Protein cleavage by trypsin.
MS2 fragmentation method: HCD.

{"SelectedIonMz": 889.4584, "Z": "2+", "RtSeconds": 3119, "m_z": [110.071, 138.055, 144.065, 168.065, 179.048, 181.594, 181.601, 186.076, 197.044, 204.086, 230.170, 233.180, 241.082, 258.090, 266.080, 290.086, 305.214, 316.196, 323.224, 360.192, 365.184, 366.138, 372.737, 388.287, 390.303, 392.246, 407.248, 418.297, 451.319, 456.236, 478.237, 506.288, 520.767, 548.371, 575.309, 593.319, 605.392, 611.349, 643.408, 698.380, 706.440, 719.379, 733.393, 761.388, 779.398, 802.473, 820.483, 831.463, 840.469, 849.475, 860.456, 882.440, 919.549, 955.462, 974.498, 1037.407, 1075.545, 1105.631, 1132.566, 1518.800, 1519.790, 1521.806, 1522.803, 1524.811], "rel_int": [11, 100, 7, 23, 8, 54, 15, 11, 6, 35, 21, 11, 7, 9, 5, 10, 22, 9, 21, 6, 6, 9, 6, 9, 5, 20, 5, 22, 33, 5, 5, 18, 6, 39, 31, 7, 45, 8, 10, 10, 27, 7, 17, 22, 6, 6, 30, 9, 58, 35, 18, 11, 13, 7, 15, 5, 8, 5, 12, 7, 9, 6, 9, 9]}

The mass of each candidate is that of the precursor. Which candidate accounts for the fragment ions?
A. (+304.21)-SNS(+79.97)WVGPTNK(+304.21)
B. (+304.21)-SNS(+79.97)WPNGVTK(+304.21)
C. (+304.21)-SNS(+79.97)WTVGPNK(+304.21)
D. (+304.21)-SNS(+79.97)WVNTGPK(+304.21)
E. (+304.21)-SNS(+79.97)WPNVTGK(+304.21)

(+304.21)-SNS(+79.97)WVNTGPK(+304.21), candidate D. Compare the matched b and y ions: 6 for A, 5 for B, 5 for C, 9 for D and 5 for E.

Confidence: 99%
Fragment annotation: 840.469 -> precursor-H3PO4 2+ | 605.392 -> y3 | 548.371 -> y2 | 451.319 -> y1 | 575.309 -> b3-H3PO4 | 820.483 -> y5 | 706.440 -> y4 | 305.214 -> tag ion | 761.388 -> b4-H3PO4 | 392.246 -> b1 | 506.288 -> b2 | 860.456 -> b5-H3PO4 | 974.498 -> b6-H3PO4 | 919.549 -> y6 | 1132.566 -> b8-H3PO4 | 1075.545 -> b7-H3PO4 | 802.473 -> y5-H2O | 1105.631 -> y7